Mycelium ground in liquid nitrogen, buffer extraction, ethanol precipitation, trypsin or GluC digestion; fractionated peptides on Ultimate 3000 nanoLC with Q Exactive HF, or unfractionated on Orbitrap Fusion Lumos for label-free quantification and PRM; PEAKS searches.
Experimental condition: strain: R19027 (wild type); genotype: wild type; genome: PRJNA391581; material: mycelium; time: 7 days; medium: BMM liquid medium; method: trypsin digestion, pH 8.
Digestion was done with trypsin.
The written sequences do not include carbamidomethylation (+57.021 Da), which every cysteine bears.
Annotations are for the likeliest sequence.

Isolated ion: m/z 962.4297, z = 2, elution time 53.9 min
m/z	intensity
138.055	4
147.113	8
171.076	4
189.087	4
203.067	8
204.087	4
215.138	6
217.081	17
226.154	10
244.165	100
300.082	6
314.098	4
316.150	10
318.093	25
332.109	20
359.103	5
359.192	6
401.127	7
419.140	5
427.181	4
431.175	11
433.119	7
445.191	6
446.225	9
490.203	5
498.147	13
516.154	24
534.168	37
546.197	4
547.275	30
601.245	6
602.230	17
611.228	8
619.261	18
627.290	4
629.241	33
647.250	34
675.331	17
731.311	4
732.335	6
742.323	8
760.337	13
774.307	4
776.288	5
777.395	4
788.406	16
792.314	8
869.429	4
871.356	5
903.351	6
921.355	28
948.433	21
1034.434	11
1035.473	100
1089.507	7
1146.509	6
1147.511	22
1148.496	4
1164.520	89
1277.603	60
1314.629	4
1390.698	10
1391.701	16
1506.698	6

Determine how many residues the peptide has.
Number of residues: 17.

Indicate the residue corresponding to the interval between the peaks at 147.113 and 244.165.
Gap: 97.052 | Match: proline (P) | Residue mass: 97.053

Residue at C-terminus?
That is lysine (K).

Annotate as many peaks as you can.
m/z 147.113: y1
m/z 244.165: y2
m/z 359.192: y3
m/z 446.225: y4
m/z 547.275: y5
m/z 675.331: y6
m/z 1035.473: y9
m/z 1164.520: y10
m/z 1277.603: y11
m/z 1390.698: y12
m/z 217.081: b2
m/z 332.109: b3
m/z 419.140: b4
m/z 534.168: b5
m/z 647.250: b6
m/z 760.337: b7
m/z 226.154: y2-H2O
m/z 1146.509: y10-H2O
m/z 314.098: b3-H2O
m/z 401.127: b4-H2O
m/z 516.154: b5-H2O
m/z 629.241: b6-H2O
m/z 742.323: b7-H2O
m/z 189.087: a2
m/z 619.261: a6
m/z 203.067: int. DS
m/z 300.082: int. DDS-H2O
m/z 316.150: int. SDL
m/z 318.093: int. DDS
m/z 431.175: int. DSDL
m/z 433.119: int. DDSD
m/z 1391.701: y12 iso1

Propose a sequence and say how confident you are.
  TDDSDLLESCLQTSDPK - very high, 99%

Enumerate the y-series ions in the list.
y1, y2, y3, y4, y5, y6, y9, y10, y11 and y12.

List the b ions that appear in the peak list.
b2, b3, b4, b5, b6 and b7.